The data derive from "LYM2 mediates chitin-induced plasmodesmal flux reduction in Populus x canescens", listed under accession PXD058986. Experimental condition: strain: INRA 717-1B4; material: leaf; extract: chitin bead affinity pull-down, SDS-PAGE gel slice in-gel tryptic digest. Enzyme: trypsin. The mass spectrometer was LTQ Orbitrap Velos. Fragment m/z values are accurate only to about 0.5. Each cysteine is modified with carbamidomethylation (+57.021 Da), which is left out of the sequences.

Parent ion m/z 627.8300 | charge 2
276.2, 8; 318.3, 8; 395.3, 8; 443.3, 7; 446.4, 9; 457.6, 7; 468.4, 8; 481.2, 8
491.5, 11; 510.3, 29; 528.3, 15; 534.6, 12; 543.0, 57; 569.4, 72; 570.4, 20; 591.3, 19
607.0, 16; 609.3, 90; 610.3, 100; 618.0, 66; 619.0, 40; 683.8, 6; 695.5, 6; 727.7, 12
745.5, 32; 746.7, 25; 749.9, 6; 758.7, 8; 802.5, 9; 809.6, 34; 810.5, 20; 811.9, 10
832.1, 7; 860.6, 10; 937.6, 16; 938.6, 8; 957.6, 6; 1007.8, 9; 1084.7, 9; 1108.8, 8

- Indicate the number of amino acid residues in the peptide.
  10 residues.

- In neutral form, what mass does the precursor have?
  The m/z less the proton mass (1.00728), all multiplied by 2, is 1253.645 Da.

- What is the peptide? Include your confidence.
  GLFQWLDFTK
Probability correct: 99%
Competing matches: none

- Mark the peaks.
  m/z 395.3: y3
m/z 510.3: y4
m/z 809.6: y6
m/z 937.6: y7
m/z 1084.7: y8
m/z 543.0: y8^2
m/z 318.3: b3
m/z 446.4: b4
m/z 745.5: b6
m/z 860.6: b7
m/z 1108.8: b9
m/z 810.5: y6 isotope
m/z 938.6: y7 isotope

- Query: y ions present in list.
  y3, y4, y6, y7 and y8.

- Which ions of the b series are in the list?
  b3, b4, b6, b7 and b9.

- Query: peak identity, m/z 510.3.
  m/z 510.3 corresponds to y4, i.e. the last 4 residues (DFTK), charge 1+.

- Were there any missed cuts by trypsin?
  Count: 0.